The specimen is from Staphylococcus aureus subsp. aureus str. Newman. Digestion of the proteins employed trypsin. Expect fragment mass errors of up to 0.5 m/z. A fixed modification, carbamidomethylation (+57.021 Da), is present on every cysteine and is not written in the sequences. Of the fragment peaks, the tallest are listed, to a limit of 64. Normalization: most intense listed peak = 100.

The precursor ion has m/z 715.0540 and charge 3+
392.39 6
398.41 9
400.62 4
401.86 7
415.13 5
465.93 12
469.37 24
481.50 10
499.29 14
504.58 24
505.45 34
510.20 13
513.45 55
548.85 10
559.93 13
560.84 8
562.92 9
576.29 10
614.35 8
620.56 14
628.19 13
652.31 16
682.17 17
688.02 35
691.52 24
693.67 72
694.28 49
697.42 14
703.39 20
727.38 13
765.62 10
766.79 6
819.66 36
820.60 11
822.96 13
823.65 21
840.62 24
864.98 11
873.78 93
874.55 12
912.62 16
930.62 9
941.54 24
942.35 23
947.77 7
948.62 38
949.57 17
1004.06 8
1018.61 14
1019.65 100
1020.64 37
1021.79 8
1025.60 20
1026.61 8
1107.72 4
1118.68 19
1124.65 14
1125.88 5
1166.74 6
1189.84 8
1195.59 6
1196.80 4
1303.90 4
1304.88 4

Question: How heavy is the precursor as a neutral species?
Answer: Take the m/z, subtract 1.00728, multiply what remains by 3, and you get 2142.140 Da.

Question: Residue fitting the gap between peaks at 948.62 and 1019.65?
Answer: Subtraction gives 71.03, which matches the residue mass of alanine (A) (71.04).

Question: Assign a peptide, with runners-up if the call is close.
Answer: M(+15.99)NK(+8.01)TDLINAVAEQADLTK(+8.01)K(+8.01)
Chance of being right: 99%

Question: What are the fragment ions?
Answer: 392.39: y_3, 398.41: b_3, 499.29: b_4, 505.45: y_4, 513.45: b_9^2+, 559.93: y_10^2+, 562.92: b_10^2+, 614.35: b_5, 620.56: y_5, 628.19: y_17^3+, 652.31: y_12^2+, 691.52: y_6, 727.38: b_6, 765.62: y_14^2+, 819.66: y_7, 820.60: y_7 13C, 822.96: y_15^2+, 840.62: b_7, 873.78: y_16^2+, 930.62: y_8-H2O, 941.54: y_17^2+, 948.62: y_8, 949.57: y_8 13C, 1019.65: y_9, 1020.64: y_9 13C, 1025.60: b_9, 1026.61: b_9 13C, 1107.72: b_10-NH3, 1118.68: y_10, 1124.65: b_10, 1189.84: y_11, 1195.59: b_11, 1303.90: y_12

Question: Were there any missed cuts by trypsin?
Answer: Missed sites: 0.

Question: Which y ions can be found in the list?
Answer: y3, y4, y5, y6, y7, y8, y9, y10, y11, y12, y14, y15, y16 and y17.